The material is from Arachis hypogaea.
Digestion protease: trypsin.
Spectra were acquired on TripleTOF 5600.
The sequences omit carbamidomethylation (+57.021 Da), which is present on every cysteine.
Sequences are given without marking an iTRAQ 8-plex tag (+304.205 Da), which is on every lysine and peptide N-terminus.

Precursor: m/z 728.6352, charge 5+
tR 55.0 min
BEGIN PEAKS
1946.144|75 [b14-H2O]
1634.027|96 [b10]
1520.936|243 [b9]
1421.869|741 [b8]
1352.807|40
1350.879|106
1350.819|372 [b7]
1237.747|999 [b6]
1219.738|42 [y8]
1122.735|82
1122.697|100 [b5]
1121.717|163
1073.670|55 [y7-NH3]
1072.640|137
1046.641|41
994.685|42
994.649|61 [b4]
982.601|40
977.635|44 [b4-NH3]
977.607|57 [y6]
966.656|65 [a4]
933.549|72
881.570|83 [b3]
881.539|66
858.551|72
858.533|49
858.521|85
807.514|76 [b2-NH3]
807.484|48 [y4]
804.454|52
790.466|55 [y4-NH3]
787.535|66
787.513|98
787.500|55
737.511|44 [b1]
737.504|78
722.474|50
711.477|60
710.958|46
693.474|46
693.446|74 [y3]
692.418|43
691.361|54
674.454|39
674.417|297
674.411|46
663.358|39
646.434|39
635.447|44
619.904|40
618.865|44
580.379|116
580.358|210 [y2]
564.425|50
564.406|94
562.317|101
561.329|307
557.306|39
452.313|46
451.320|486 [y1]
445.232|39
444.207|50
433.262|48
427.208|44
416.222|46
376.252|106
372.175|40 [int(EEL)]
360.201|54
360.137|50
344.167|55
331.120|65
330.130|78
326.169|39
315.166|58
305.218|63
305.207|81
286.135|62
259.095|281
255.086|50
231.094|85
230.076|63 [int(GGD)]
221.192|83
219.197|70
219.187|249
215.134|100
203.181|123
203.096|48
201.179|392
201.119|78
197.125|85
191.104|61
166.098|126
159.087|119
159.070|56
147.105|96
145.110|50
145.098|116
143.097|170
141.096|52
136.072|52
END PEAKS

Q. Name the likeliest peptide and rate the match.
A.
1. KSGLQDLAVLTGGDLITEELGLNLEK	very high, 99%

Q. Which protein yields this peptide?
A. Chaperonin CPN60-2 (Ahy_B09g098393, A0A444XRR8), residues 317 to 342; it is shared, with other genes numbering 1.

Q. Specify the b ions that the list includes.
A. b1, b3, b4, b5, b6, b7, b8, b9 and b10.

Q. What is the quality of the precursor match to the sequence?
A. Compared with the calculated m/z (728.6255), the error amounts to +13.3 ppm.